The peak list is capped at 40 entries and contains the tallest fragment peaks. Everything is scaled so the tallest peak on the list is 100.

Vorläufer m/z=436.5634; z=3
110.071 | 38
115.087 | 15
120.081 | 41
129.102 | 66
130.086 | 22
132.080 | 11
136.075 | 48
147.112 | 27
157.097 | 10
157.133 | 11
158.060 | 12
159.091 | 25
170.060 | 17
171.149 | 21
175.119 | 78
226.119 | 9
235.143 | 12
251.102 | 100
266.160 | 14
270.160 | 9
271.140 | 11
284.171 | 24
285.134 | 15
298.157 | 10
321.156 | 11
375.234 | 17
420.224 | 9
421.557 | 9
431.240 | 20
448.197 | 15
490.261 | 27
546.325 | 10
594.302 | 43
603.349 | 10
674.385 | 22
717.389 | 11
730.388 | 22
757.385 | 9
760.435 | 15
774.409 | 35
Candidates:
1. WKNDFDKLNK | 60%
2. other | 40%
Precursor neutral mass: 1306.668 Da
Fragment matches:
- y1-H2O, 129.102
- immonium F, 120.081
- y1, 147.112
- immonium W, 159.091
- y1-NH3, 130.086
- b2-NH3, 298.157

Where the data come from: The sample under study is from Maribacter sp. MAR_2009_72. The sample: strain: MAR_2009_72 (DSM 29384); material: cells; medium: HaHa_100V with 0.3 g/L casamino acids; treatment: galactose; dose: 2 g/L; time: harvest at OD600 0.25. The peptides come from proteins digested with trypsin. The measurements used Q Exactive HF as the mass spectrometer and HCD for fragmentation.